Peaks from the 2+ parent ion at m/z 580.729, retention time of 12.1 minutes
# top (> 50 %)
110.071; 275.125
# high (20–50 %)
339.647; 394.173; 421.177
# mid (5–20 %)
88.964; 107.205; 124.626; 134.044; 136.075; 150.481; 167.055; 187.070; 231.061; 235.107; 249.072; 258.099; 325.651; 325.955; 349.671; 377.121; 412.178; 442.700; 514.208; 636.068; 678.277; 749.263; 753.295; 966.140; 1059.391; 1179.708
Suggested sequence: HHHHEYADD (0.99)
Bond coverage: 6 of 8; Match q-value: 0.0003; Precursor neutral mass: 1159.443 Da; Order not shown by the fragments: H4-E5
Ion assignments: [(110.071, "imm(H)"), (134.044, "y1"), (136.075, "imm(Y)"), (187.070, "internal AD"), (231.061, "y2-H2O"), (235.107, "internal YA"), (249.072, "y2"), (275.125, "b2"), (339.647, "b5^2+"), (394.173, "b3-H2O"), (412.178, "b3"), (421.177, "b6^2+"), (514.208, "b8^2+"), (678.277, "b5"), (749.263, "y6")]

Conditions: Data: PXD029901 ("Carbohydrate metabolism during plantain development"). Material from Musa AAB Group was analysed. Experimental condition: material: fruit pulp; extract: phenol extraction, ammonium acetate precipitation, tryptic digest. The proteins had been digested by trypsin. MS/MS acquired on Q Exactive.